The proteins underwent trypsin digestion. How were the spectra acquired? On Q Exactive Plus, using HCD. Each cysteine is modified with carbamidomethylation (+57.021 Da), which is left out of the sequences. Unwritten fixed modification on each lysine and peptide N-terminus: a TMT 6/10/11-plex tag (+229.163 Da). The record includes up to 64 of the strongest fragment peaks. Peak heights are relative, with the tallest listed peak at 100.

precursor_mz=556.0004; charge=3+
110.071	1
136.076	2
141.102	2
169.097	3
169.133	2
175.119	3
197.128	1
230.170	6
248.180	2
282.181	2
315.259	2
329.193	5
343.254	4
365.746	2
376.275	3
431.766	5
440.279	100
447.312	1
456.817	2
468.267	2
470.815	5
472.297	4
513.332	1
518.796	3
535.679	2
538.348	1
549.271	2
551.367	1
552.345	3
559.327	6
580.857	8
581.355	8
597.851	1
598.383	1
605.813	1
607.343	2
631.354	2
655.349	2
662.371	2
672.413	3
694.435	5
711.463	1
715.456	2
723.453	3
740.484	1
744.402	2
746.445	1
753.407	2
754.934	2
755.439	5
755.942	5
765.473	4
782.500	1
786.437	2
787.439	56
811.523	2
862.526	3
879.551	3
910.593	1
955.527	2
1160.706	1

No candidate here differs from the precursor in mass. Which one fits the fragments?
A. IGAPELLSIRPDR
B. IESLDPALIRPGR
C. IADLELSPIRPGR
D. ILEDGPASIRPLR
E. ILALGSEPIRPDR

The answer is IESLDPALIRPGR, option B. Matched b and y fragment ions: 4 for A, 16 for B, 6 for C, 4 for D and 4 for E.

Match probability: 99%
Explained peaks: {"y_8++": 440.279, "b_5+": 787.439, "y_5-NH3+": 581.355, "whole tag": 230.170, "b_3+": 559.327, "y_3+": 329.193, "y_6-NH3+": 694.435, "y_8-NH3++": 431.766, "b_2+": 472.297, "y_7-NH3+": 765.473, "b_1+": 343.254, "y_8+": 879.551, "b_4+": 672.413, "internal PA": 169.097, "y_1+": 175.119, "y_8-NH3+": 862.526, "b_7+": 955.527, "a_1+": 315.259, "y_12++": 662.371, "y_4-NH3+": 468.267, "internal PA-CO": 141.102, "internal PAL": 282.181, "internal PALIR": 551.367, "y_11++": 597.851, "y_6+": 711.463, "y_5+": 598.383, "y_7+": 782.500, "b_12++": 746.445}